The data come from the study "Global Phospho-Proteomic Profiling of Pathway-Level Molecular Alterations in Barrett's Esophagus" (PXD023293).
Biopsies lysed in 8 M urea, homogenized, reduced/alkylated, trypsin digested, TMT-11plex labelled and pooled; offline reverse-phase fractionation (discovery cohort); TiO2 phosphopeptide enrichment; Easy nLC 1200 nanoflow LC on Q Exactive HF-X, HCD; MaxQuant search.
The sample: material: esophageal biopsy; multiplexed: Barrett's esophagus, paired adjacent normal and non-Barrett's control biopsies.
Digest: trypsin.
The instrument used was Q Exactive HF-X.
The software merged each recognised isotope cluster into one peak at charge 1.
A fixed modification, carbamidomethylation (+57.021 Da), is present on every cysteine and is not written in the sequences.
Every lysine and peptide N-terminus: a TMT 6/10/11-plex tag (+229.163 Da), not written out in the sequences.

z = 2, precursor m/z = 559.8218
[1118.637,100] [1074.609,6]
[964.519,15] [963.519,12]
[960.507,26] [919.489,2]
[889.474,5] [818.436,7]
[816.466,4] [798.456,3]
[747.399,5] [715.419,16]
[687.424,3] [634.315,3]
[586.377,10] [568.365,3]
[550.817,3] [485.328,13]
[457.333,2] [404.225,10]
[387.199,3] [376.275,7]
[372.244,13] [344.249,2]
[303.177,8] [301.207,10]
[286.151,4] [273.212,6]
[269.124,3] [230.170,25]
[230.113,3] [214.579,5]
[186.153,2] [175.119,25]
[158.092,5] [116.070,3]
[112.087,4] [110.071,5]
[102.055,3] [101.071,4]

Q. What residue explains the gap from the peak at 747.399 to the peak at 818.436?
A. A difference of 71.037 is observed; it matches alanine (A), residue mass 71.037.

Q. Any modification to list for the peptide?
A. No modifications to list.

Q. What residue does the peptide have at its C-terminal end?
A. Arginine, written R.

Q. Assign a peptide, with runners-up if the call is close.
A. AAITETQR
P(correct): 99%
Close rivals: none close

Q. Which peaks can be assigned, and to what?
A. 1118.637 [parent] | 230.170 [whole tag] | 175.119 [y1] | 715.419 [b5] | 485.328 [b3] | 372.244 [b2] | 586.377 [b4] | 404.225 [y3] | 301.207 [b1] | 303.177 [y2] | 818.436 [y7] | 273.212 [a1] | 158.092 [y1-NH3] | 747.399 [y6] | 112.087 [imm. R-NH3] | 101.071 [imm. Q] | 286.151 [y2-NH3] | 816.466 [b6] | 550.817 [parent-H2O^2] | 387.199 [y3-NH3] | 687.424 [a5] | 634.315 [y5] | 102.055 [imm. E] | 568.365 [b4-H2O] | 798.456 [b6-H2O] | 457.333 [a3] | 344.249 [a2]

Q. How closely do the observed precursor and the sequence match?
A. -0.3 ppm, based on a calculated m/z of 559.8220.

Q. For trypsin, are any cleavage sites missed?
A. Missed cleavages: none.